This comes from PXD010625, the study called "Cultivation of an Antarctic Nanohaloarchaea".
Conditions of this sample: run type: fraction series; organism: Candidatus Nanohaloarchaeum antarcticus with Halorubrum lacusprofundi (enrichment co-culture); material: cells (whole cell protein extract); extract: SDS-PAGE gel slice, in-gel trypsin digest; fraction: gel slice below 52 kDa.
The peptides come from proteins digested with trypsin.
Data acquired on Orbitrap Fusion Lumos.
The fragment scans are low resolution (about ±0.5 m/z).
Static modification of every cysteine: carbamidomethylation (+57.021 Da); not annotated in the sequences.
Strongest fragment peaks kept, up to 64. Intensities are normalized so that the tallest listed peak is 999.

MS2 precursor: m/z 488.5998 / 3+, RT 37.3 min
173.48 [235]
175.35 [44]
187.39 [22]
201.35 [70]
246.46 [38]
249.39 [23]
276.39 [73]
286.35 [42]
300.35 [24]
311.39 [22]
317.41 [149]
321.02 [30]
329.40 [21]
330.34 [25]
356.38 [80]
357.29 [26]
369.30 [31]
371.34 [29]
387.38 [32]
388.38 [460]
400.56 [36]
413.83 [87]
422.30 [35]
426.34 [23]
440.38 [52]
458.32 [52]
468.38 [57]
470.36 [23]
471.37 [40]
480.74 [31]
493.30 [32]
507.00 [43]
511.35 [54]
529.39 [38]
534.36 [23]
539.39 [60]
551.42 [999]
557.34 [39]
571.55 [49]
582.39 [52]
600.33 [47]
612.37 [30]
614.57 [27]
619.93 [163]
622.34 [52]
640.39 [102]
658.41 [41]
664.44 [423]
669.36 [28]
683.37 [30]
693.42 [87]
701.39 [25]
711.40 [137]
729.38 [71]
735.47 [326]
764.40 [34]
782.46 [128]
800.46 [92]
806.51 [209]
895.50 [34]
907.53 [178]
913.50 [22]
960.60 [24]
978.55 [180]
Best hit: SIEGVATAALYAAAR - 99%
Molecular formula: C64H106N18O21; Calculated mass: 1462.7780 Da; Bonds covered: 9 of 14; Precursor neutral mass: 1462.778 Da
Annotation: y3 = 317.41 | b8-H2O²⁺ = 356.38 | b4 = 387.38 | y4 = 388.38 | y5-NH3 = 534.36 | y5 = 551.42 | b6 = 557.34 | b7-H2O = 640.39 | b7 = 658.41 | y6 = 664.44 | b8-H2O = 711.40 | b8 = 729.38 | y7 = 735.47 | b9-H2O = 782.46 | b9 = 800.46 | y8 = 806.51 | b10-H2O = 895.50 | y9 = 907.53 | b10 = 913.50 | y10-H2O = 960.60 | y10 = 978.55